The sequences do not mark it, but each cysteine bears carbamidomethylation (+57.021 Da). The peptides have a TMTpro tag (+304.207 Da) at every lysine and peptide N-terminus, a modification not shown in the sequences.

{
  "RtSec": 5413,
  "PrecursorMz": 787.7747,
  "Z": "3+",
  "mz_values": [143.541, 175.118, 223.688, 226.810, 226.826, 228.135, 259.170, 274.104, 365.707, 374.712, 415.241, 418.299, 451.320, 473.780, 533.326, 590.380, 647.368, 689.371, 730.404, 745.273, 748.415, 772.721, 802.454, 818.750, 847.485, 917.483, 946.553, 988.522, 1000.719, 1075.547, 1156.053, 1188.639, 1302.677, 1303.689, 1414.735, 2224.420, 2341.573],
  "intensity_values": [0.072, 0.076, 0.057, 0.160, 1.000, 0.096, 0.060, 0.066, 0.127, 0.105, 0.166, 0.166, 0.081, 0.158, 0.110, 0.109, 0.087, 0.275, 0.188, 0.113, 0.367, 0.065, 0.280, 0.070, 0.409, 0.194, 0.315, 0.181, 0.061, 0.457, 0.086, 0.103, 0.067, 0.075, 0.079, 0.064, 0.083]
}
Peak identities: {"175.118": "y1 +R", "689.371": "y6", "802.454": "y7 +L", "917.483": "y8 +D", "988.522": "y9 +A", "1075.547": "y10 +S", "1188.639": "y11 +I", "1302.677": "y12 +N", "418.299": "b1 +L", "533.326": "b2 +D", "647.368": "b3 +N", "748.415": "b4 +T", "847.485": "b5 +V", "946.553": "b6 +V", "730.404": "b4-H2O", "228.135": "int. LN", "274.104": "int. SAD", "1303.689": "y12 iso1"}
Possible sequences:
  LDNTVVLNISADLPFAQAR (99%)
Modified residues: only the fixed ones | Formula: C99[13C]7H174N26[15N]2O32 | Theoretical neutral mass: 2360.3024 Da | Precursor error: -0.1 ppm | Matched intensity: 56% | Bond coverage: 14 of 18 | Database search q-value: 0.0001 | Protein match: Thiol peroxidase (tpx, Q6MQY7) | Taxon: Bdellovibrio bacteriovorus | Measured neutral mass: 2360.302 Da | Residues whose order the peaks leave open: P14-A18

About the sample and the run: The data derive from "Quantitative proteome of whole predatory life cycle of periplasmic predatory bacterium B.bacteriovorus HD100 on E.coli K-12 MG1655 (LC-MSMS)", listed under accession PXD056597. Origin (species): Bdellovibrio bacteriovorus HD100. Recorded for this sample: strain: HD100 and K-12 MG1655; material: cell pellet; genotype: wild type; medium: Ca/HEPES buffer. Proteolytic enzyme: trypsin. Acquisition was done on Orbitrap Fusion Lumos.